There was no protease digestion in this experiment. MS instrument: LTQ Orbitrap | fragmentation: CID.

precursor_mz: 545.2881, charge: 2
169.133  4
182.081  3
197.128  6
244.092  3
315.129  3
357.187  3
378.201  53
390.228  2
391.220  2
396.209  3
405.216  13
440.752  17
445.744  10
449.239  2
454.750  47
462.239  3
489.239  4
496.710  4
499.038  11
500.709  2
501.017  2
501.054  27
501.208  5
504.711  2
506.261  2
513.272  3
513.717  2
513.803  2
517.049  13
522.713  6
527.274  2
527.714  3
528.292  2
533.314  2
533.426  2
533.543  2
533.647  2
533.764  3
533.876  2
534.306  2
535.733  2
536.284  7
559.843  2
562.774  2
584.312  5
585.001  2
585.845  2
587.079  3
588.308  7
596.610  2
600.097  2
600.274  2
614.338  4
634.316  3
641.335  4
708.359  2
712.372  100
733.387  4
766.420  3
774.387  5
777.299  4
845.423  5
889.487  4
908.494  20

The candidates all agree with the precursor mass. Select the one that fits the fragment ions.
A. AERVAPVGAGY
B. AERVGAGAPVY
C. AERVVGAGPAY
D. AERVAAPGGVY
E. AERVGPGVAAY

AERVGAGAPVY (B).

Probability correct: 99%
Peak annotations: 182.081 y1; 378.201 y3; 449.239 y4; 506.261 y5; 634.316 y7; 733.387 y8; 889.487 y9; 357.187 b3; 513.272 b5; 584.312 b6; 641.335 b7; 712.372 b8; 405.216 b9(2+); 908.494 b10; 454.750 b10(2+); 396.209 b9-18(2+); 445.744 b10-18(2+); 536.284 parent-18(2+); 169.133 internal PV-28; 197.128 internal PV